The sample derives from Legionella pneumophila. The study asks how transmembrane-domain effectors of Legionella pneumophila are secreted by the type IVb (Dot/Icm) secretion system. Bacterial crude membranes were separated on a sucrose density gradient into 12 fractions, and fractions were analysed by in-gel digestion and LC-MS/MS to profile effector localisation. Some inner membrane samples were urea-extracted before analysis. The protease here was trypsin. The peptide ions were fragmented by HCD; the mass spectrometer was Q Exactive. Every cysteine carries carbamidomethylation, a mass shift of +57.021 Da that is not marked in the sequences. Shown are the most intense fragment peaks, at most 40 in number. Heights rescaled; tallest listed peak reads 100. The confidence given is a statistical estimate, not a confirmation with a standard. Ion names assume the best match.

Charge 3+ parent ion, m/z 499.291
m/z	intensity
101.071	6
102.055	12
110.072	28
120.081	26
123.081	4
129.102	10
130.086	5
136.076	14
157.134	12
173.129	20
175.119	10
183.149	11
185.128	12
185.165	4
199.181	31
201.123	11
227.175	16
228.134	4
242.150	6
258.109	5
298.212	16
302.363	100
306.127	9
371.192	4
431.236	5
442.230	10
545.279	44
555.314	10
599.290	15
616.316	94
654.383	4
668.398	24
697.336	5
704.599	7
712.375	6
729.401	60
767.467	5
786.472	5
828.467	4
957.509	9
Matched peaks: 175.119 [y1], 431.236 [y3], 545.279 [y4], 616.316 [y5], 729.401 [y6], 828.467 [y7], 957.509 [y8], 227.175 [b2], 298.212 [b3], 668.398 [b6], 767.467 [b7], 599.290 [y5-NH3], 712.375 [y6-NH3], 199.181 [a2], 157.134 [internal-LA-CO], 185.128 [internal-LA], 242.150 [internal-LQ], 258.109 [internal-QE], 371.192 [internal-LQE], 442.230 [internal-ALQE], 101.071 [immonium Q], 102.055 [immonium E]
ID: ILALQEVIANQQR, 99%
Mods: none | Chemical formula: C65H114N20O20 | Theoretical neutral mass: 1494.8518 Da | Bonds covered: 9 of 12 | From protein: Secreted endonuclease (JBJ86_02265, Q9S4T4) | Protein positions: 78-90 | Organism: Legionella pneumophila | Measured neutral mass: 1494.851 Da